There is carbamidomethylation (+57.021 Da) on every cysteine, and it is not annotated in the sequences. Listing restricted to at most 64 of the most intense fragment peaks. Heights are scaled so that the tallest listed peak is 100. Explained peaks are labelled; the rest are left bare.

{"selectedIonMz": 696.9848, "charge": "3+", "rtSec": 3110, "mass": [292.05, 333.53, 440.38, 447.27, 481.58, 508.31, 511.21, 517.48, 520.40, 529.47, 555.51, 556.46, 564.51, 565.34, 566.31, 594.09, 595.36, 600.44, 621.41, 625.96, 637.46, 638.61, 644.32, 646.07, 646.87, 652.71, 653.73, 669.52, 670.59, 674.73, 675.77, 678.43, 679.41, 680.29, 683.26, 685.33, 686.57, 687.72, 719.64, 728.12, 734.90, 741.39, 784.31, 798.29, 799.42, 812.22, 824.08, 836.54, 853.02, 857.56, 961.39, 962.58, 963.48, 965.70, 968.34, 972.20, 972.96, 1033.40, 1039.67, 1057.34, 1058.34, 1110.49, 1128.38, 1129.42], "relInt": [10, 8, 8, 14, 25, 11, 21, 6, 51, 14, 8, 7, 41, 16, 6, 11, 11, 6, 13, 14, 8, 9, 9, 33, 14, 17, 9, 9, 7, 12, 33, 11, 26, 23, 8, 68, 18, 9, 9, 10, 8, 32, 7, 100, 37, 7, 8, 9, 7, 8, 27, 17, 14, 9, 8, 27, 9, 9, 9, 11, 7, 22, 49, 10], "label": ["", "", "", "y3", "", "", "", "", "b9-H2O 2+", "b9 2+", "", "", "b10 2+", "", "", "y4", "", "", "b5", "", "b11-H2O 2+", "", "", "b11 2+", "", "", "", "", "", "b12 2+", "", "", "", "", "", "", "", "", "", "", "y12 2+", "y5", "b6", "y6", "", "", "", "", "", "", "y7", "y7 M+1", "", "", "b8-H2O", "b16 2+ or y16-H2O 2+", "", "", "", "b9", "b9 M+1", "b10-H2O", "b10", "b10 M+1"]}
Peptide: QSLYEYTTAAYGFM[+15.9949]NWK 0.99
PTMs: oxidation on M14 | Formula: C97H133N21O29S | Calculated monoisotopic mass: 2087.9299 Da | Precursor error: +1.3 ppm | Explained intensity: 48% | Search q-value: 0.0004

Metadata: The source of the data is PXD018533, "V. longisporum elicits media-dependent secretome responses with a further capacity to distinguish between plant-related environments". Sample species: Verticillium longisporum. Conditions of this sample: strain: Vl43; material: culture supernatant (exoproteome); medium: simulated xylem medium; time: 4 days in test medium after 4 days pre-culture. The digesting enzyme was trypsin. Fragmentation: CID; instrument: LTQ Orbitrap Velos. MS2 resolution: low (0.5 m/z tolerance).